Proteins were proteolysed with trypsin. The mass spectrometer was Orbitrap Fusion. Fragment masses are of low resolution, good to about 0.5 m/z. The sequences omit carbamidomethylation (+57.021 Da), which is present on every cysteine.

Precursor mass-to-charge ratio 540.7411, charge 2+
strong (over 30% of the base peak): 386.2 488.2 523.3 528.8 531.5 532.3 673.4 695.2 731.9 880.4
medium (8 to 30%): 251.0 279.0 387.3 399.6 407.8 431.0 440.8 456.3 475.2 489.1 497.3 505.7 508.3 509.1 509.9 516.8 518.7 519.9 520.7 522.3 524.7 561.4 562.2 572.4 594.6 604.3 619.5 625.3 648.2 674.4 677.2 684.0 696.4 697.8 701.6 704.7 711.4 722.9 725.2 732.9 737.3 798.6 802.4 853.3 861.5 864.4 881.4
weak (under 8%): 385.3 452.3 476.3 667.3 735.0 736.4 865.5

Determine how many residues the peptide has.
A total of 8 residues.

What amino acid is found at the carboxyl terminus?
R, that is, arginine.

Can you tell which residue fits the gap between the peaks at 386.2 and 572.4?
gap=186.2; residue=tryptophan (W); residue mass=186.1

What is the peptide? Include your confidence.
DYETWPNR
Estimated probability: 0.95
Alternatives: nothing close

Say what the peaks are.
y3 at 386.2; y4 at 572.4; y5 at 673.4; y6 at 802.4; b2 at 279.0; b5 at 695.2; b5-H2O at 677.2; a2 at 251.0; a5 at 667.3; prec-H2O^2 at 531.5; y3 isotope at 387.3; y5 isotope at 674.4; b5 isotope at 696.4

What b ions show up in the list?
b2 and b5.

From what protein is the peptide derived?
Fe2OG dioxygenase domain-containing protein (KP509_21G065200, A0A8T2SDP0), residues 259 to 266; it is shared, with other genes numbering 3.

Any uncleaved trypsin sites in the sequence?
No missed cleavages.